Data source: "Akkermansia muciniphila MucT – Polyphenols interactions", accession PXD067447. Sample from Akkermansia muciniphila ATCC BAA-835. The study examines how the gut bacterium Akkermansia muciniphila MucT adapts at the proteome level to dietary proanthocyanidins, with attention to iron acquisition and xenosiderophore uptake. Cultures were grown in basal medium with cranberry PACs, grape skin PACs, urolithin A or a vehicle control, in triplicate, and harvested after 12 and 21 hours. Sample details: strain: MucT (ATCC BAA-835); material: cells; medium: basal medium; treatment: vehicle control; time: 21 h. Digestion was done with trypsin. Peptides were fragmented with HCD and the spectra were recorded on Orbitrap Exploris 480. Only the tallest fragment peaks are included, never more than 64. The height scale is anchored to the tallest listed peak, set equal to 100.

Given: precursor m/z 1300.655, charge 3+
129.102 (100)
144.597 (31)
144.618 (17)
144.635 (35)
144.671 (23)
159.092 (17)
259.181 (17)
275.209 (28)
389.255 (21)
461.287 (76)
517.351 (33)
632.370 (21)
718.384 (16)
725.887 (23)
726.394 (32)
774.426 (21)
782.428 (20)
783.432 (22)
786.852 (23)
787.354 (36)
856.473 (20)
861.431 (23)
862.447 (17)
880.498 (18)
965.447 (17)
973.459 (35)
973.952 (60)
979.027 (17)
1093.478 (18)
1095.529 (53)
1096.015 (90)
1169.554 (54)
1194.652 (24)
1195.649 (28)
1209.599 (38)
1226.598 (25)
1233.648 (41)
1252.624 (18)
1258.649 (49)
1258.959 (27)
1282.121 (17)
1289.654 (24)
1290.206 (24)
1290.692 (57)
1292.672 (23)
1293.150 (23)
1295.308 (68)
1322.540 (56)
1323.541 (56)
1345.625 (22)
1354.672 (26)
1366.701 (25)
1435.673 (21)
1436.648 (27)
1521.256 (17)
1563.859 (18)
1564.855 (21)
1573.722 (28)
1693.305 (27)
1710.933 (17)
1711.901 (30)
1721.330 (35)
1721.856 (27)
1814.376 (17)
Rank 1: KFLKDTFNTVQQIFPFPYIHIGGDECPMGDWKK (good, 90%)
Modifications: none; Chemical formula: C183H267N43O48S2; Monoisotopic mass: 3898.9215 Da; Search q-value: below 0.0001; From protein: beta-N-acetylhexosaminidase (Amuc_1032, B2UQX3); Position in protein: 255-287; Protein's organism: Akkermansia muciniphila; Residues the ladder does not order: K1-L3, T6-F7, N8-V10, P15-F16, P17-I19, H20-I21, G22-D24, E25-C26, P27-D30
What each peak is:
y1-H2O	129.102
immonium W	159.092
b4++	259.181
y2	275.209
b3	389.255
y3	461.287
b4	517.351
b5	632.370
b12++	725.887
b12++ isotope	726.394
b13++	782.428
y14++	786.852
y14++ isotope	787.354
y7	861.431
b7	880.498
y17++	973.459
y9	1093.478
y19++	1095.529
b10	1194.652
b10 isotope	1195.649
y12	1322.540
y12 isotope	1323.541
b13	1563.859
b13 isotope	1564.855
b14	1710.933